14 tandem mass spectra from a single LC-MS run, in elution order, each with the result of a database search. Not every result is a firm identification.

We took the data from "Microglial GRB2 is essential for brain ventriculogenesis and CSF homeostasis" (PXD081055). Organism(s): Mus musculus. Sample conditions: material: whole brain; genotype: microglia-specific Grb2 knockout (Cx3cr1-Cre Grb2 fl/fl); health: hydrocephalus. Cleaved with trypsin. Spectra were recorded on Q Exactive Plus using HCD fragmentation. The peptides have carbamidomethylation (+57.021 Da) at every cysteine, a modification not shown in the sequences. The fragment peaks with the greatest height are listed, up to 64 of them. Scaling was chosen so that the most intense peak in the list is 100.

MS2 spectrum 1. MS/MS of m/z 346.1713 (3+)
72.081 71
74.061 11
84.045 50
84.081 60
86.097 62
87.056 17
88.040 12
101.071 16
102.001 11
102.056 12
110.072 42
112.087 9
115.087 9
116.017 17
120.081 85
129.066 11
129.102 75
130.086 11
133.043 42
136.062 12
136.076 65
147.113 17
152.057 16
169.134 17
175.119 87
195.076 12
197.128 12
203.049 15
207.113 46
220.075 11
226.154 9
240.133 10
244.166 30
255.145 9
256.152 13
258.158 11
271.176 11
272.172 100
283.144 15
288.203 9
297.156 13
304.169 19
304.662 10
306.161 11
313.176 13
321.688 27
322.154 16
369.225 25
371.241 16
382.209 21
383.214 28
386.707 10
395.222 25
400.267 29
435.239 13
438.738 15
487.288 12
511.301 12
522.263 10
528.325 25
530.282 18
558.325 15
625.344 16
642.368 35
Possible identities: {"CSFNQKPR": "99%"}
Error: +0.1 ppm
Taxon: Mus musculus
Precursor neutral mass: 1035.492 Da
Fragment annotation:
mz,ion
84.045,imm. Q-NH3
84.081,imm. K-NH3
87.056,imm. N
101.071,imm. Q
112.087,imm. R-NH3
120.081,imm. F
133.043,a1+
175.119,y1+
220.075,a2+
255.145,y2-NH3+
256.152,y4-NH3++
272.172,y2+
313.176,y5-NH3++
321.688,y5++
386.707,y6-NH3++
395.222,y6++
400.267,y3+
438.738,y7++
511.301,y4-NH3+
528.325,y4+
625.344,y5-NH3+
642.368,y5+

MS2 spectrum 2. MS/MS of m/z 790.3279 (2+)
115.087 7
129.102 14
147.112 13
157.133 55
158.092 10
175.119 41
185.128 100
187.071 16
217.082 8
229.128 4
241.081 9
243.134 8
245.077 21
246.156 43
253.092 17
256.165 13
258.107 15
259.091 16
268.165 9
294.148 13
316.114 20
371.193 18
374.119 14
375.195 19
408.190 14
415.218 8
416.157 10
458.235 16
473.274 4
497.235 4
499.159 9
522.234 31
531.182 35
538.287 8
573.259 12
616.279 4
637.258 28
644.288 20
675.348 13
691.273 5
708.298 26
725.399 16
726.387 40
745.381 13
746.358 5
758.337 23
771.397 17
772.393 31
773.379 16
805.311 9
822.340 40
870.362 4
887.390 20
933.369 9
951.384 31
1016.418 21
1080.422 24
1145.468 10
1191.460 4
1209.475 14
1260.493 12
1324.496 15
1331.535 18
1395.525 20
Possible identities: {"LAADEEENADNNM[Oxidation]K": "99%"}
Error: -3.5 ppm
Taxon: Mus musculus
Precursor neutral mass: 1578.641 Da
Fragment annotation:
mz,ion
129.102,y1-H2O+
147.112,y1+
157.133,a2+
185.128,b2+
187.071,internal AD
217.082,internal DE-CO
241.081,internal EE-H2O
245.077,internal DE
256.165,b3+
258.107,internal AAD
259.091,internal EE
294.148,y2+
316.114,internal ADE
371.193,b4+
374.119,internal DEE
408.190,y3+
458.235,y4-CH4SO+
522.234,y4+
573.259,y5-CH4SO+
637.258,y5+
691.273,y6-NH3+
708.298,y6+
758.337,y7-CH4SO+
805.311,y7-NH3+
822.340,y7+
887.390,y8-CH4SO+
933.369,y8-H2O+
951.384,y8+
1080.422,y9+
1145.468,y10-CH4SO+
1191.460,y10-H2O+
1209.475,y10+
1260.493,y11-CH4SO+
1324.496,y11+
1331.535,y12-CH4SO+
1395.525,y12+

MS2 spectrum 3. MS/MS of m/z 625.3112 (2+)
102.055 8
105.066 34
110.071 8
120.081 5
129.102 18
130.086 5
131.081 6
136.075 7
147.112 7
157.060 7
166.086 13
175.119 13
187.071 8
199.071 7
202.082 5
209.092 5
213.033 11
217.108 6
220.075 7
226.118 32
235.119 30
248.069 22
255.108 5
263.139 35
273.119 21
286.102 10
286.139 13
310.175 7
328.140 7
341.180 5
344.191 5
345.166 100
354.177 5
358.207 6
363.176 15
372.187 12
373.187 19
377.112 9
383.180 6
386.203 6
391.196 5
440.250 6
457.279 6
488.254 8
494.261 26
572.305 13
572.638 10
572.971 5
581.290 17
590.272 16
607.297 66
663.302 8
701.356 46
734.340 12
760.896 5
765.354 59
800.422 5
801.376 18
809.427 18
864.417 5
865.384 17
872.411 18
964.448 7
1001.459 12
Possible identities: {"LSGGAVPSASM[Oxidation]TR": "90%"}
Error: -4.3 ppm
Taxon: Mus musculus
Precursor neutral mass: 1248.608 Da
Fragment annotation:
mz,ion
175.119,y1+
358.207,a5+
383.180,y7++
386.203,b5+
701.356,y7-CH4SO+
765.354,y7+
800.422,y8-CH4SO+
864.417,y8+

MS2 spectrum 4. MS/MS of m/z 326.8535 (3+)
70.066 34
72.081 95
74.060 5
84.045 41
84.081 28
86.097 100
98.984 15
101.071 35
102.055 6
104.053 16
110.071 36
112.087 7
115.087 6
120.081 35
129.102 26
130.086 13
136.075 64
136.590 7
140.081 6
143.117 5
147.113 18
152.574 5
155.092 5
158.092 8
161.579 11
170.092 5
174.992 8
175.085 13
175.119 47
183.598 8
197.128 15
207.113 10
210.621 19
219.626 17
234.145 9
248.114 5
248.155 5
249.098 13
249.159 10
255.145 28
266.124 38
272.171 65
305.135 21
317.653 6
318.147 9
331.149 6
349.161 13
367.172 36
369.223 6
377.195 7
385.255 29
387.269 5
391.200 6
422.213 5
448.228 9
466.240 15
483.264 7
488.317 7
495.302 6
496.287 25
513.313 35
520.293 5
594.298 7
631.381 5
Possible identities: {"HQTVQLPR": "99%"}
Error: -2.0 ppm
Taxon: Mus musculus
Precursor neutral mass: 977.539 Da
Fragment annotation:
mz,ion
70.066,imm. P
72.081,imm. V
74.060,imm. T
84.045,imm. Q-NH3
86.097,imm. L/I
101.071,imm. Q
110.071,imm. H
112.087,imm. R-NH3
136.590,y2++
158.092,y1-NH3+
175.085,b3-H2O++
175.119,y1+
248.114,b2-H2O+
249.098,b2-NH3+
255.145,y2-NH3+
266.124,b2+
272.171,y2+
349.161,b3-H2O+
367.172,b3+
385.255,y3+
448.228,b4-H2O+
466.240,b4+
495.302,y4-H2O+
496.287,y4-NH3+
513.313,y4+
594.298,b5+

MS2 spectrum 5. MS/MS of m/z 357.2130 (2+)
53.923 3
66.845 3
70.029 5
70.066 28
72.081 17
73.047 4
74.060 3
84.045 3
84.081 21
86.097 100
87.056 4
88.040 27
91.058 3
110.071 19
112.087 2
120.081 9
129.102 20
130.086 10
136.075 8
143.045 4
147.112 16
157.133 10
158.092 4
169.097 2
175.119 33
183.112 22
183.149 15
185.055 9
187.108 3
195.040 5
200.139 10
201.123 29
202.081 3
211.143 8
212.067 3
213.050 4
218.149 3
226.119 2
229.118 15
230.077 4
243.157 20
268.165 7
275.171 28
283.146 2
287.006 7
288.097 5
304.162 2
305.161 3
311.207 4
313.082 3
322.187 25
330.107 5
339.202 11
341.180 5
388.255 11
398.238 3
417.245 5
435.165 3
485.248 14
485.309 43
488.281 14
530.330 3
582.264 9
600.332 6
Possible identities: {"LDPIGAK": "99%"}
Error: -0.7 ppm
Taxon: Mus musculus
Precursor neutral mass: 712.411 Da
Fragment annotation:
mz,ion
70.066,imm. P
84.081,imm. K-NH3
86.097,imm. L/I
88.040,imm. D
129.102,y1-H2O+
130.086,y1-NH3+
147.112,y1+
183.149,internal PI-CO
200.139,y2-H2O+
201.123,a2+
211.143,internal PI
218.149,y2+
229.118,b2+
243.157,y5++
268.165,internal PIG
275.171,y3+
339.202,internal PIGA
388.255,y4+
485.309,y5+
600.332,y6+

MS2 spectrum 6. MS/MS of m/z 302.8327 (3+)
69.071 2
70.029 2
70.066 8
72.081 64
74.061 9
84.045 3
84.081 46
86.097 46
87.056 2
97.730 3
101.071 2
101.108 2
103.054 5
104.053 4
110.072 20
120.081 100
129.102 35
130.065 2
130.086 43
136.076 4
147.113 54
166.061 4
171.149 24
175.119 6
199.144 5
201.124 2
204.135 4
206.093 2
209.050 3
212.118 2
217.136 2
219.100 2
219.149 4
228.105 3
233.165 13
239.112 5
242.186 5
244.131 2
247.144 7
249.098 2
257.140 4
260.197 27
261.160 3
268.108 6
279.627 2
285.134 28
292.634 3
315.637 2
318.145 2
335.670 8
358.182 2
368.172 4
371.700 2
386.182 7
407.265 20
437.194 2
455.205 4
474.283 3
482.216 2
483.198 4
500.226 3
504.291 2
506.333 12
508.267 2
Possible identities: {"FHTNFLK": "99%"}
Error: +0.4 ppm
Taxon: Mus musculus
Precursor neutral mass: 905.476 Da
Fragment annotation:
mz,ion
74.061,y1++
84.081,imm. K-NH3
86.097,imm. L/I
87.056,imm. N
101.108,imm. K
110.072,imm. H
120.081,imm. F
129.102,y1-H2O+
130.086,y1-NH3+
147.113,y1+
204.135,y3++
239.112,internal HT
242.186,y2-H2O+
257.140,a2+
260.197,y2+
261.160,y4++
285.134,b2+
315.637,b5-NH3++
368.172,b3-H2O+
371.700,y6-NH3++
386.182,b3+
407.265,y3+
482.216,b4-H2O+
483.198,b4-NH3+
500.226,b4+

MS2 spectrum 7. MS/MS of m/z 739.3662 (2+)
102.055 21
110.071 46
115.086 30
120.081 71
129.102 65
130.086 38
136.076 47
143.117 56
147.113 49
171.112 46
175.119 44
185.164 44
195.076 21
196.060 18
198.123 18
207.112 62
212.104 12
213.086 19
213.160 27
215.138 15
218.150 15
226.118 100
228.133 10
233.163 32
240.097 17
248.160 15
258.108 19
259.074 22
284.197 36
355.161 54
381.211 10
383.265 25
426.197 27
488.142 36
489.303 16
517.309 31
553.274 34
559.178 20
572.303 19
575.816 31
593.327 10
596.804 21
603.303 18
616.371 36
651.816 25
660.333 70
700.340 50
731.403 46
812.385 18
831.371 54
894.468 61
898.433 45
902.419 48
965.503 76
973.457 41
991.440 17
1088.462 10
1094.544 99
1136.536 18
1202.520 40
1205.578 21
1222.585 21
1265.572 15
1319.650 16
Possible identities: {"SAPQEAYDVTLQR": "99%"}
Error: -2.0 ppm
Taxon: Mus musculus
Precursor neutral mass: 1476.718 Da
Fragment annotation:
mz,ion
102.055,imm. E
136.076,imm. Y
175.119,y1+
228.133,a3+
355.161,internal PQE
426.197,internal APQE
517.309,y4+
616.371,y5+
651.816,y11-NH3++
660.333,y11++
731.403,y6+
894.468,y7+
965.503,y8+
1094.544,y9+
1205.578,y10-NH3+
1319.650,y11+
Likely co-fragmented peptide: EM[Oxidation]NDAAMFYTNR (2+), giving y4+ 553.274, y5+ 700.340, y7+ 902.419, y8+ 973.457, y10+ 1202.520

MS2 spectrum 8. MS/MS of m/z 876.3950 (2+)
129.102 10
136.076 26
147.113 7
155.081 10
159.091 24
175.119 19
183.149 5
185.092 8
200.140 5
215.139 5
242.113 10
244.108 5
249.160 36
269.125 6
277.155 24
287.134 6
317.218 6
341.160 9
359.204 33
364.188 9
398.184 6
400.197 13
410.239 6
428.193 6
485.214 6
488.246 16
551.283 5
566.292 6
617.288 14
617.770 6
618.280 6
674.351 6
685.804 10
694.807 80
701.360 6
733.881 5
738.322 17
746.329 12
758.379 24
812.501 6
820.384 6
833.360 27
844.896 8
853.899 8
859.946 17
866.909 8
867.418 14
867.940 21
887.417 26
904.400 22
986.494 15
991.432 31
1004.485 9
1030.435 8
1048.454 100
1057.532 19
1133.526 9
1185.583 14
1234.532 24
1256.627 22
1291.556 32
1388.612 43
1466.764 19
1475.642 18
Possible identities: {"YLSPGWGSASEEEPSR": "99%"}
Error: -2.5 ppm
Taxon: Mus musculus
Precursor neutral mass: 1750.775 Da
Fragment annotation:
mz,ion
136.076,imm. Y
155.081,internal PG
159.091,imm. W
175.119,y1+
185.092,internal SP
242.113,internal SPG
244.108,internal GW
249.160,a2+
277.155,b2+
341.160,internal PGW
359.204,y3+
364.188,b3+
398.184,internal PGWG
428.193,internal SPGW
485.214,internal PGWGS
488.246,y4+
617.288,y5+
617.770,y11++
685.804,y13-H2O++
694.807,y13++
738.322,y14++
746.329,y6+
833.360,y7+
904.400,y8+
991.432,y9+
1030.435,y10-H2O+
1048.454,y10+
1234.532,y11+
1291.556,y12+
1388.612,y13+
1475.642,y14+
Likely co-fragmented peptide: IEYNVEHSVDYVER (2+), giving y4+ 566.292, y7+ 867.418, y8+ 1004.485, y9+ 1133.526

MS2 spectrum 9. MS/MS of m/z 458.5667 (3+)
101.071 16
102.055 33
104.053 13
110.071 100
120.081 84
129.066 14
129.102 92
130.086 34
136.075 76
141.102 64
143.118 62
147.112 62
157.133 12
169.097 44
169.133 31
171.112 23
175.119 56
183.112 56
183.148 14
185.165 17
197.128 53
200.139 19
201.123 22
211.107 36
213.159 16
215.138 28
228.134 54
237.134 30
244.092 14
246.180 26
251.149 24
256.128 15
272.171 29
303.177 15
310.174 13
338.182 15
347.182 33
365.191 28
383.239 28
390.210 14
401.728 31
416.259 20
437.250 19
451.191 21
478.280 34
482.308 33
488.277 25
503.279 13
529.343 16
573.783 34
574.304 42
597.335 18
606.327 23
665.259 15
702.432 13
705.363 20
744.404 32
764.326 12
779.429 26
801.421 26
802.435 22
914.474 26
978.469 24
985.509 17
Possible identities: {"INPASM[Oxidation]FDVHVK": "80%"}
Precursor neutral mass: 1372.678 Da
Fragment annotation:
mz,ion
104.053,imm. M
110.071,imm. H
120.081,imm. F
129.102,y1-H2O+
130.086,y1-NH3+
147.112,y1+
200.139,a2+
211.107,b2-NH3+
228.134,b2+
246.180,y2+
256.128,internal PAS
383.239,y3+
482.308,y4+
573.783,y10++
597.335,y5+
665.259,internal PASM[Oxidation]FD
744.404,y6+
914.474,y8-CH4SO+
978.469,y8+
985.509,y9-CH4SO+

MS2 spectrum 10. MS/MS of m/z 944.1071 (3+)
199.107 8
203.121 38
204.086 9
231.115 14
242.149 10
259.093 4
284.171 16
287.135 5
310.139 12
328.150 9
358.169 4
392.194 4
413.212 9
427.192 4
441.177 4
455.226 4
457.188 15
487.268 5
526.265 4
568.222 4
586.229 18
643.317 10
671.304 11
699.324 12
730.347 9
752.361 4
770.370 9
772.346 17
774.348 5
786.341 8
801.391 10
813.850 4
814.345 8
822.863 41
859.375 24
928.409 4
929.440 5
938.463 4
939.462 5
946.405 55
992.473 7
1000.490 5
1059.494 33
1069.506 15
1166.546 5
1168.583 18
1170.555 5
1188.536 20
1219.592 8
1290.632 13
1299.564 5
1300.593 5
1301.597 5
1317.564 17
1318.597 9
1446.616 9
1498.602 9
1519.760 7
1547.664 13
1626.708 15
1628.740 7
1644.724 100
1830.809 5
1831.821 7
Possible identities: {"MVGGGLQSAQASVPTEEELSSTEEEHK": "99%"}
Error: +0.7 ppm
Taxon: Mus musculus
Precursor neutral mass: 2829.299 Da
Fragment annotation:
mz,ion
199.107,internal PT
203.121,a2+
231.115,b2+
242.149,internal LQ
259.093,internal EE
284.171,y2+
287.135,internal QSA
310.139,internal PTE-H2O
328.150,internal PTE
358.169,internal SAQA
413.212,y3+
457.188,internal PTEE
586.229,internal PTEEE
643.317,b7+
671.304,y5+
730.347,b8+
772.346,y6+
801.391,b9+
813.850,y14-H2O++
814.345,y14-NH3++
822.863,y14++
859.375,y7+
928.409,y8-H2O+
929.440,b10+
946.405,y8+
1000.490,b11+
1059.494,y9+
1069.506,b12-H2O+
1168.583,b13-H2O+
1188.536,y10+
1299.564,y11-H2O+
1300.593,y25++
1317.564,y11+
1446.616,y12+
1547.664,y13+
1626.708,y14-H2O+
1644.724,y14+
1830.809,y16+
1831.821,y16+ M+1

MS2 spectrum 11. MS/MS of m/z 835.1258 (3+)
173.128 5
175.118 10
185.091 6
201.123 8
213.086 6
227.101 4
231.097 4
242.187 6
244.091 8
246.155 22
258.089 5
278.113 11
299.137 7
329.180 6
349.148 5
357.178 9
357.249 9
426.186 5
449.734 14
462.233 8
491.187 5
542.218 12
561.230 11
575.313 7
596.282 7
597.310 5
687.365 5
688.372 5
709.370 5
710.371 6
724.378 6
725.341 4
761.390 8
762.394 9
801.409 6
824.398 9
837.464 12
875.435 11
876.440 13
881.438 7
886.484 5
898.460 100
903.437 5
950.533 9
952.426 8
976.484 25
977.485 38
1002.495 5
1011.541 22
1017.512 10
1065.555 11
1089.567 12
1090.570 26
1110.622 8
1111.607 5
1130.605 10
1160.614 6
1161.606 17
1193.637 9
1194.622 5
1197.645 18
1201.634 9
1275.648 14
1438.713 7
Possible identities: {"LKPCPAGIIDQLSVIPNSNEPLK": "99%"}
Error: +1.6 ppm
Taxon: Mus musculus
Precursor neutral mass: 2502.356 Da
Fragment annotation:
mz,ion
242.187,b2+
299.137,internal PNS
329.180,internal QLS
357.178,internal IDQ
357.249,y3+
449.734,y8++
542.218,internal PNSNE
596.282,internal PCPAGI
687.365,y6+
688.372,b13-H2O++
724.378,b7+
801.409,y7+
837.464,b8+
881.438,y8-NH3+
898.460,y8+
1011.541,y9+
1065.555,b20-NH3++
1110.622,y10+
1193.637,b11+
1197.645,y11+

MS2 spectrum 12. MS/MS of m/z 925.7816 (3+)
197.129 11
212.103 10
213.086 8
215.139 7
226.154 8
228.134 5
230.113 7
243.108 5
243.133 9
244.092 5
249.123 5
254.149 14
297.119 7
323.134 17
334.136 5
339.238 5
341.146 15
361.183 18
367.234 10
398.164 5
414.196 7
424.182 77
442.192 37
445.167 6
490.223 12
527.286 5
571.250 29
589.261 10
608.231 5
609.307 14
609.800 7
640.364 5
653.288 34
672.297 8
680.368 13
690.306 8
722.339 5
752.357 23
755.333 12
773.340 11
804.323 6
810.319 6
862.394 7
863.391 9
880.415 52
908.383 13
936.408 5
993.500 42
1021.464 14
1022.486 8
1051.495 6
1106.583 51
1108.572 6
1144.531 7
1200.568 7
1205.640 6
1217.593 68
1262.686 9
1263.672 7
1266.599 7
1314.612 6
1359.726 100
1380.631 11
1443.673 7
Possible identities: {"LGELNIGM[Oxidation]DSLGNEVPVLNQQCSGSK": "60%"}
Precursor neutral mass: 2774.323 Da
Fragment annotation:
mz,ion
527.286,b5+
609.307,y11++
640.364,b6+
680.368,b7-NH3+
908.383,y8+
1021.464,y9+
1200.568,y11-NH3+
1217.593,y11+

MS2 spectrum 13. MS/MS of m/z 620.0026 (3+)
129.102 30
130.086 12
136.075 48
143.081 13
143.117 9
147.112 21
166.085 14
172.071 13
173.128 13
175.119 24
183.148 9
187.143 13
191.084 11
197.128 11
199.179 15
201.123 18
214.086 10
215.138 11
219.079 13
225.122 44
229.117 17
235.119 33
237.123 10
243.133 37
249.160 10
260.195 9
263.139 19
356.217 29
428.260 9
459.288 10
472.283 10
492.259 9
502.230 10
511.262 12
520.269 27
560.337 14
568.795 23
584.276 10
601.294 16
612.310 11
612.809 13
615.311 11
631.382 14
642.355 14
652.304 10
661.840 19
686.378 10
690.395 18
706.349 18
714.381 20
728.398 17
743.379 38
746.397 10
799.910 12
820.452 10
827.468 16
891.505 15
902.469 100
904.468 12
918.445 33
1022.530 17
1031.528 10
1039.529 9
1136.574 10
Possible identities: {"VPEFQLLIGDDATAQLK": "99%"}
Error: -1.3 ppm
Taxon: Mus musculus
Precursor neutral mass: 1856.986 Da
Fragment annotation:
mz,ion
129.102,y1-H2O+
130.086,y1-NH3+
147.112,y1+
197.128,b2+
260.195,y2+
459.288,y4+
560.337,y5+
584.276,b5-NH3+
601.294,b5+
631.382,y6+
686.378,a6+
714.381,b6+
728.398,y7-H2O+
746.397,y7+
827.468,b7+
918.445,y9+
1031.528,y10+

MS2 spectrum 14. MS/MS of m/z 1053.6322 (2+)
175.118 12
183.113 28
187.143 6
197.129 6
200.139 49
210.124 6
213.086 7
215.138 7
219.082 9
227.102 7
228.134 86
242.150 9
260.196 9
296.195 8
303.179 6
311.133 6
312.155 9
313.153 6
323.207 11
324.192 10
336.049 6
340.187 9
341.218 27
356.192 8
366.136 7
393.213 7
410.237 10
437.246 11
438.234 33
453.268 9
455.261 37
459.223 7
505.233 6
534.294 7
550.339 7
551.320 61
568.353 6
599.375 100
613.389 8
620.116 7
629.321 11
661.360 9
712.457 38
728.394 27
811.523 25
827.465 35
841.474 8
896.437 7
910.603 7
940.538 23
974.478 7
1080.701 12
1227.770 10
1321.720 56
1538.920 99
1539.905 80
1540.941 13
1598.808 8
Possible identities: {"QVLNLPDVFGLVVLPLELK": "99%"}
Error: -0.1 ppm
Taxon: Mus musculus
Precursor neutral mass: 2105.250 Da
Fragment annotation:
mz,ion
200.139,a2+
210.124,b2-H2O+
213.086,internal PD
228.134,b2+
260.196,y2+
312.155,internal PDV
323.207,b3-H2O+
324.192,b3-NH3+
340.187,internal PLE
341.218,b3+
437.246,b4-H2O+
438.234,b4-NH3+
453.268,internal LPLE
455.261,b4+
459.223,internal PDVF
550.339,b5-H2O+
551.320,b5-NH3+
599.375,y5+
712.457,y6+
811.523,y7+
910.603,y8+
1080.701,y10+
1227.770,y11+
1538.920,y14+